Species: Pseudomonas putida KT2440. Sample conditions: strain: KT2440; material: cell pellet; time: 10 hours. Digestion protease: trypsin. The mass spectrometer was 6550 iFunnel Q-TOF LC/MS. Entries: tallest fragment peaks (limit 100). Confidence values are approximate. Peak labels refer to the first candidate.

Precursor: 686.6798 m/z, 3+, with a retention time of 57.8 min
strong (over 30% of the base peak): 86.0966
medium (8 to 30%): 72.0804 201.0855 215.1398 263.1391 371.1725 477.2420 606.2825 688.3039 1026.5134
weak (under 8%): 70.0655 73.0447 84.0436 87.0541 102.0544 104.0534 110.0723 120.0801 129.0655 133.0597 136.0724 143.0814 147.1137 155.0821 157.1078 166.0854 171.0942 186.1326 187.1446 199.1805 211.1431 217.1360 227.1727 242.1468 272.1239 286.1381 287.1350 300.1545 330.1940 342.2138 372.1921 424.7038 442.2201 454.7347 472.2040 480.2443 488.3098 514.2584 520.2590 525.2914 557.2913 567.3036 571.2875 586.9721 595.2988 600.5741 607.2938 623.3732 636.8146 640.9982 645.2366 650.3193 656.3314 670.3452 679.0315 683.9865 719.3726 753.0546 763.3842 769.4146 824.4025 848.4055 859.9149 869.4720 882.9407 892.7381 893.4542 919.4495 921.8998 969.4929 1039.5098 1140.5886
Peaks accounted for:
- 477.24: y5
- 606.28: y6
- 719.37: y7
- 848.41: y8
- 424.70: y8++
- 919.45: y9
- 143.08: b2
- 670.35: b7
- 769.41: b8
- 969.49: b10
- 1026.51: b11
- 157.11: y1-H2O
- 636.81: y13-NH3++
- 286.14: internal-DVA
- 300.15: internal-ALD
- 72.08: imm V
- 84.04: imm E-H2O
- 86.10: imm L/I
- 102.05: imm E
Proposed sequence: AALDALDVAEGLAELEGSSAR, confident
Modifications: none; Elemental formula: C86H144N24O34; Calculated mass: 2057.0277 Da; Precursor mass error: -4.9 ppm; Share of listed intensity explained: 43%; Protein's organism: Pseudomonas putida; Neutral mass: 2057.018 Da